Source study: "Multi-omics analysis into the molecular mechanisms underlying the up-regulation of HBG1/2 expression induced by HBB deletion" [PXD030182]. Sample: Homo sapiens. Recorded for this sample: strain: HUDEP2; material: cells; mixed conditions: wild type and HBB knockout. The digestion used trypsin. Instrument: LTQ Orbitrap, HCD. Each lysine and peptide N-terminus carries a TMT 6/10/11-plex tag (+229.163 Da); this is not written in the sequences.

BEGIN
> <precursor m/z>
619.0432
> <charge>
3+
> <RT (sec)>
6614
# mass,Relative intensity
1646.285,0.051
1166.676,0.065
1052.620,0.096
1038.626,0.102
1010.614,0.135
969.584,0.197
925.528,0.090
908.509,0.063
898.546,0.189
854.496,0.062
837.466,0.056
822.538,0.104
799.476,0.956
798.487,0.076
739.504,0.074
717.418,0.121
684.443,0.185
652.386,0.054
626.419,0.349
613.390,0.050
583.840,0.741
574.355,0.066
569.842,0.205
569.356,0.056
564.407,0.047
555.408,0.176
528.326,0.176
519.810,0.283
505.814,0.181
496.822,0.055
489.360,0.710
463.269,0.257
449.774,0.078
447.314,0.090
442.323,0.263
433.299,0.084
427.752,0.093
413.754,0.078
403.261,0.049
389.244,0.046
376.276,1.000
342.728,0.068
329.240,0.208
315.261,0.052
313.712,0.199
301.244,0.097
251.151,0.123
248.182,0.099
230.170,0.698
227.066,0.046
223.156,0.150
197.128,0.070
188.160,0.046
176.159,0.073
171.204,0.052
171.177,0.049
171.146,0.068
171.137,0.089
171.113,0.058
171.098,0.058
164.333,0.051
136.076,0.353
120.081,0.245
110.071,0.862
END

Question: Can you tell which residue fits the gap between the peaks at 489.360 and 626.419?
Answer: Between the peaks lies a gap of 137.059, matching histidine (H), for which the residue mass is 137.059.

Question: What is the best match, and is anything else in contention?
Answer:
1. VILEDVAM(ox)LHIK [secure, 99%]

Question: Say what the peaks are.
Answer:
y1 376.28
y2 489.36
y3 626.42
y3²⁺ 313.71
y4 739.50
b1 329.24
b2 442.32
b3 555.41
b5 799.48
b6 898.55
b7 969.58
y5-CH4SO 822.54
b8-CH4SO 1052.62
a1 301.24
internal VA 171.11
internal LH-CO 223.16
internal LH 251.15
immonium H 110.07
tag ion 230.17